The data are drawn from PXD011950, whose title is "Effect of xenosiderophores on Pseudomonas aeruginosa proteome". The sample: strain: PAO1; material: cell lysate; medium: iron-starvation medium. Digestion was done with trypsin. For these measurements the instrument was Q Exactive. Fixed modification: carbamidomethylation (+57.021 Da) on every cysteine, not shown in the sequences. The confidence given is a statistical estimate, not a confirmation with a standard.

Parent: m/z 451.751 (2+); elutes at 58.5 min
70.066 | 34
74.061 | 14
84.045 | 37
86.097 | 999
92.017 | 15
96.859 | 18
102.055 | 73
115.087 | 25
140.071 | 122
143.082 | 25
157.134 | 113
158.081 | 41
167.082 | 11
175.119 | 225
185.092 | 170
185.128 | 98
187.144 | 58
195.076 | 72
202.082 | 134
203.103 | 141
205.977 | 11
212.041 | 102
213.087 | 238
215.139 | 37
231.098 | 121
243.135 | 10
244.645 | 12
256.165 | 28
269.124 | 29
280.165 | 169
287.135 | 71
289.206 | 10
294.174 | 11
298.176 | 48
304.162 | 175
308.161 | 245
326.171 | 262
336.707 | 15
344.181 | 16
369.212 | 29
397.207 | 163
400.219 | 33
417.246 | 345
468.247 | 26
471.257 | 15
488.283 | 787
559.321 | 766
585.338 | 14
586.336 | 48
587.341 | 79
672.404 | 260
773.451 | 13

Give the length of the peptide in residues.
Peptide length = 8 residues.

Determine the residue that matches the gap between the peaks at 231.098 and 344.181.
The difference is 113.083, which corresponds to leucine or isoleucine (L/I), residue mass 113.084.

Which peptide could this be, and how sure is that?
ETLAAIER [strong, 95%]

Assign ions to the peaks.
immonium L/I: 86.097
y4: 488.283
y5: 559.321
y3: 417.246
b3-H2O: 326.171
y6: 672.404
b2-H2O: 213.087
y1: 175.119
y2: 304.162
y5++: 280.165
b4-H2O: 397.207
a2: 203.103
b2: 231.098
LA-CO internal: 157.134
LA internal: 185.128
a1: 102.055
y2-NH3: 287.135
TL-CO internal: 187.144
TL internal: 215.139
immonium E-H2O: 84.045
y3-NH3: 400.219
LAA internal: 256.165
b5-H2O: 468.247
AA-CO internal: 115.087
AA internal: 143.082
b3: 344.181
y4-NH3: 471.257
y6++: 336.707
immonium T: 74.061
y7: 773.451
y4++: 244.645
IE internal: 243.135

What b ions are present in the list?
b2 and b3.